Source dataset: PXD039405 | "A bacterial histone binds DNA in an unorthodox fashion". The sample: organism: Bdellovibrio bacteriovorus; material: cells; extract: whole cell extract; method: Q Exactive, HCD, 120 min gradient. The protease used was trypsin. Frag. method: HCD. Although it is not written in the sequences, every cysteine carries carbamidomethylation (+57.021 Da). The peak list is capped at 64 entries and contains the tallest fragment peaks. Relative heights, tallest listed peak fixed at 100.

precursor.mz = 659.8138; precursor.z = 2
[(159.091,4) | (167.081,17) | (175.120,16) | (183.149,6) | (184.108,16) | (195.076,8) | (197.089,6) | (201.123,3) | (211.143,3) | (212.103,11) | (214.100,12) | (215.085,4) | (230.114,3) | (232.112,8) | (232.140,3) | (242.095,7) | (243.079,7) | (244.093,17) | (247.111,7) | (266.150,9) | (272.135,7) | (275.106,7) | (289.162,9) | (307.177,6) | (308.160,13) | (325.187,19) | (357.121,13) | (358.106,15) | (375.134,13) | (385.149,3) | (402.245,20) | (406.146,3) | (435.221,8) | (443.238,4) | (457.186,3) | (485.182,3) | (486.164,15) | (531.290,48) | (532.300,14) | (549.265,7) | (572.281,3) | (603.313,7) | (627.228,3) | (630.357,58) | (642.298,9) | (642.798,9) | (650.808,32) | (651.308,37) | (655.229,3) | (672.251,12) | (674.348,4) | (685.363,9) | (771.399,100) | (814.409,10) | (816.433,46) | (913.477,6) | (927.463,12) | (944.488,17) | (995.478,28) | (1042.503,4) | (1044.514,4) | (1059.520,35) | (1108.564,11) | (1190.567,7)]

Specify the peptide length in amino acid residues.
It has 10 residues.

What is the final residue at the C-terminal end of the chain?
Residue: arginine (R).

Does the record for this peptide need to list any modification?
Nope.

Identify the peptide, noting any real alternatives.
- QMDQWVELNR (0.99)

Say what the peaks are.
175.120	y1
289.162	y2
402.245	y3
531.290	y4
630.357	y5
816.433	y6
944.488	y7
1059.520	y8
1190.567	y9
375.134	b3
272.135	y2-NH3
927.463	y7-NH3
1042.503	y8-NH3
242.095	b2-H2O
243.079	b2-NH3
357.121	b3-H2O
358.106	b3-NH3
485.182	b4-H2O
486.164	b4-NH3
672.251	b5-NH3
232.112	a2
650.808	precursor-H2O++
651.308	precursor-NH3++
244.093	int DQ
159.091	immonium W